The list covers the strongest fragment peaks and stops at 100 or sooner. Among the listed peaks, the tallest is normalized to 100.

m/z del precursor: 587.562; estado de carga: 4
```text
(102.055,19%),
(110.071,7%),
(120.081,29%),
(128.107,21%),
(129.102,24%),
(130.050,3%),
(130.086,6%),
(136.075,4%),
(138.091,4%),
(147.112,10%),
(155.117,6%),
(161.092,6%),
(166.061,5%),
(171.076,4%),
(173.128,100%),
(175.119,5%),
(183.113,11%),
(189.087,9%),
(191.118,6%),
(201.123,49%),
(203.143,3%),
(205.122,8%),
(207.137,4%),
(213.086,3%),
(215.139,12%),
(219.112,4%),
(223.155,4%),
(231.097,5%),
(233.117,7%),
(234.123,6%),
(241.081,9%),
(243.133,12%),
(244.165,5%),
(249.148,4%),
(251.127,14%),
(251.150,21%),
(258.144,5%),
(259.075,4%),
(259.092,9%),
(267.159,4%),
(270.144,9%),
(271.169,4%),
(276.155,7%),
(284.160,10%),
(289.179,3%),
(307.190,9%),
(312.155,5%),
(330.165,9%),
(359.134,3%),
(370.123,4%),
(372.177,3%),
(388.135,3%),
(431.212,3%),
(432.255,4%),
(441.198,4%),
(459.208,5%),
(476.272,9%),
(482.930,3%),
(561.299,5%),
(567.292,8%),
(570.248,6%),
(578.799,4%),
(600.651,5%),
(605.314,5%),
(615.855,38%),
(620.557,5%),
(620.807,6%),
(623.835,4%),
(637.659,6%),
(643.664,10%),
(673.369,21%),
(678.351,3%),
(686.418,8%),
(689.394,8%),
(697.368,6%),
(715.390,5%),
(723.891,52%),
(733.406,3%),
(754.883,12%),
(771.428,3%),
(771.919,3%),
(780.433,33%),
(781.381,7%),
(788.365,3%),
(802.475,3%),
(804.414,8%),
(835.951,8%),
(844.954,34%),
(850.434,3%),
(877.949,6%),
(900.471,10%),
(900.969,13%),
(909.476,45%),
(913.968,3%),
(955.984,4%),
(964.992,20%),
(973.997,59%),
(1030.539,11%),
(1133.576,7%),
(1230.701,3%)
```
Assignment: VTSLEEELTDLRVEKESLEK [99%]
Mods: none
Molecular formula: C100H171N25O39
Explained intensity: 67%
Bonds covered: 14 of 19
Source protein: FK506-binding protein 15 (FKBP15, Q5T1M5)
Residues: 722-741
Protein's organism: Homo sapiens
Annotated peaks: 102.055 = imm(E) | 129.102 = y1-18 | 130.086 = y1-17 | 147.112 = y1 | 161.092 = int(TS-28) | 171.076 = int(TS-18) | 173.128 = a2 | 183.113 = b2-18 | 189.087 = int(TS) | 201.123 = b2 | 215.139 = int(LT) | 231.097 = int(EE-28) | 241.081 = int(EE-18) | 243.133 = int(LE) | 258.144 = y2-18 | 259.092 = int(EE) | 270.144 = b3-18 | 276.155 = y2 | 312.155 = int(SLE-18) | 330.165 = int(SLE) | 370.123 = int(EEE-18) | 372.177 = int(LEE) | 388.135 = int(EEE) | 431.212 = int(TSLE) | 459.208 = int(SLEE) | 476.272 = y4 | 482.930 = y12(3+) | 605.314 = y5 | 615.855 = y10(2+) | 673.369 = y11(2+) | 715.390 = y6-18 | 723.891 = y12(2+) | 733.406 = y6 | 771.428 = y13-18(2+) | 771.919 = y13-17(2+) | 780.433 = y13(2+) | 788.365 = b7 | 835.951 = y14-18(2+) | 844.954 = y14(2+) | 900.471 = y15-18(2+) | 900.969 = y15-17(2+) | 909.476 = y15(2+) | 964.992 = y16-18(2+) | 973.997 = y16(2+) | 1030.539 = y17(2+) | 1230.701 = y10

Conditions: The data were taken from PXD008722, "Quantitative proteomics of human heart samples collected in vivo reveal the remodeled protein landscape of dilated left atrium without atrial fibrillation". The sample was obtained from Homo sapiens. Sample details: material: right atrium biopsy; clinical group: mitral valve regurgitation; fraction: 11. The digest was prepared with trypsin. MS instrument: Q Exactive | fragmentation: HCD.